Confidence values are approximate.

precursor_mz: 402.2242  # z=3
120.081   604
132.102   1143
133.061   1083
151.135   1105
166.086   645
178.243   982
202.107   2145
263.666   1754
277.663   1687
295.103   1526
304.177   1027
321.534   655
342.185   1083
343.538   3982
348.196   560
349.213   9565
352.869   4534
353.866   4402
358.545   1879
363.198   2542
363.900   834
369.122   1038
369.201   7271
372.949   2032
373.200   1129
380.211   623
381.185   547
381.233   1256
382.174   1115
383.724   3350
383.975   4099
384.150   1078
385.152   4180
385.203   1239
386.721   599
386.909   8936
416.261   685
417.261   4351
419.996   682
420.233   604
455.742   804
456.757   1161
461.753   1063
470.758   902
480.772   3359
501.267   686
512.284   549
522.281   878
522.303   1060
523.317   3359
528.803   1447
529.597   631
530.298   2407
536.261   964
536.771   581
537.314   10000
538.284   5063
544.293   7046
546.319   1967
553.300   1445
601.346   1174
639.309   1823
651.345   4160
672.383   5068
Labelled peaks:
120.081 immonium F
277.663 b(4)^2+
342.185 b(5)^2+
417.261 b(3)
420.233 b(6)^2+
461.753 b(7)-H2O^2+
470.758 b(7)^2+
522.303 y(4)
544.293 b(8)^2+
651.345 y(5)
First choice: RLFHERTFV (0.99)
Modified residues: none
Calculated monoisotopic mass: 1203.6513 Da
Precursor error: -0.4 ppm
Bond coverage: 6 of 8
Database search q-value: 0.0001
From protein: Unconventional myosin-XVIIIa (MYO18A, Q92614)
Location: 821-829
Order not shown by the fragments: R1-F3

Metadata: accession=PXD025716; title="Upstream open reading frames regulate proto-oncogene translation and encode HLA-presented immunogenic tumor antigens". The sample was taken from Homo sapiens. Conditions of this sample: material: CD34-enriched hematopoietic progenitor cells from mobilized blood; clinical group: benign (no hematological malignancy); extract: HLA class I peptides (W6/32 immunoaffinity); method: nano-LC-MS/MS, Orbitrap Fusion Lumos, CID, positive. Enzyme field: none; sample not digested. Fragmentation mode: CID.